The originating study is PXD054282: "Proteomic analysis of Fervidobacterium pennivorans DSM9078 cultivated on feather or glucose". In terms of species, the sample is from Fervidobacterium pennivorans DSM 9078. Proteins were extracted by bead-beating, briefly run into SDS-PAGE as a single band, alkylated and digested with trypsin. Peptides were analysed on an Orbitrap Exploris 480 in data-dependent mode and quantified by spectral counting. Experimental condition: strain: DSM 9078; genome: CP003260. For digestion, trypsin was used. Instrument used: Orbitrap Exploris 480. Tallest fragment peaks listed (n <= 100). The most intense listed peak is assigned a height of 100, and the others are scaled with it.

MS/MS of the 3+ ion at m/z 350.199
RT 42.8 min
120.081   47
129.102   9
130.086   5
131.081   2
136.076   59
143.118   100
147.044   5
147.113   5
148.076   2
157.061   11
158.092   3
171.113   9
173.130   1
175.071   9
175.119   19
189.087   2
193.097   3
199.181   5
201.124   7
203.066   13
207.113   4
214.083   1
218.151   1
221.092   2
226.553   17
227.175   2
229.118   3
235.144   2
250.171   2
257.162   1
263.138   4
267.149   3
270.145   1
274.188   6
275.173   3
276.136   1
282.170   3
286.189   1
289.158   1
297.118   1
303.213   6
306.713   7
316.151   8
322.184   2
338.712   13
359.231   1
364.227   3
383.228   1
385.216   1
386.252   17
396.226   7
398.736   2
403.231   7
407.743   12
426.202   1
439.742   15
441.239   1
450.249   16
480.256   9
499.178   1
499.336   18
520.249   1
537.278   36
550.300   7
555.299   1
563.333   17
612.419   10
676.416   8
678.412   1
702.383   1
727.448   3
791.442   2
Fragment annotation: y1 +R at 175.119; y2 +K at 303.213; y3 +M[Oxidation] at 450.249; y4 +I at 563.333; y4^2+ at 282.170; y5 +L at 676.416; y5^2+ at 338.712; y6 +D at 791.442; y6^2+ at 396.226; y7^2+ +S at 439.742; b2 +GI at 171.113; y1-17 at 158.092; y2-17 at 286.189; y3-64 at 386.252; y4-64 at 499.336; y4-64^2+ at 250.171; y5-64 at 612.419; y5-64^2+ at 306.713; y6-64 at 727.448; y6-64^2+ at 364.227; y7-64^2+ at 407.743; a2 at 143.118; internal ISD at 316.151
Best hit: GISDLIM[Oxidation]KR
Confidence: 99%
Formula: C44H81N13O14S
Calculated mass: 1047.5747 Da
Share of listed intensity explained: 49%
Backbone bonds with an ion: 7 of 8
Source protein: Cell division protein FtsZ (ftsZ, H9UAH5)
Protein positions: 205-213
Organism: Fervidobacterium pennivorans
Residues whose order the peaks leave open: G1-I2